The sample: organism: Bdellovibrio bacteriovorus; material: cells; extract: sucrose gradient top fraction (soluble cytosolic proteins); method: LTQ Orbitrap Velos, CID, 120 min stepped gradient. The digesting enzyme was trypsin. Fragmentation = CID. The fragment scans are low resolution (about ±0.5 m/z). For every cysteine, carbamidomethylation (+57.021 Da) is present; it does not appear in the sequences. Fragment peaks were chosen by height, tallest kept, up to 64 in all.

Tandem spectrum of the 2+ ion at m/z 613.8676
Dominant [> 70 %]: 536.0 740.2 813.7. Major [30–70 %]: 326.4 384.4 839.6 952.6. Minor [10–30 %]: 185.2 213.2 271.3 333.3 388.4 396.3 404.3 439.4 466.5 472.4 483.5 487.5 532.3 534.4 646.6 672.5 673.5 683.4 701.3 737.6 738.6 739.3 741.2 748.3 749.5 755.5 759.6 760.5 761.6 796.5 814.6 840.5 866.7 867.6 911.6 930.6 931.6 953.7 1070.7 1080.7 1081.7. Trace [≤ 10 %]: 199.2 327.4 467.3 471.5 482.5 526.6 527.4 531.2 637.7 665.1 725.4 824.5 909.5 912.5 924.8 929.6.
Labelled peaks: 388.4 = y3; 487.5 = y4; 737.6 = y6; 866.7 = y7; 1070.7 = y9; 536.0 = y9^2; 839.6 = b8; 952.6 = b9; 1080.7 = b10; 333.3 = a4; 738.6 = y6 isotope; 840.5 = b8 isotope; 867.6 = y7 isotope; 953.7 = b9 isotope; 1081.7 = b10 isotope
Proposed peptides:
1) GVGFEHLVLKK: near certain
Modified residues: none; Formula: C58H95N15O14; Theoretical neutral mass: 1225.7183 Da; Backbone bonds with an ion: 7 of 10; Source protein: Uncharacterized protein (Bd3529, Q6MHL2); Residues: 13-23; Measured neutral mass: 1225.721 Da; Order taken from the database: G1-V2, G3-F4, H6-L7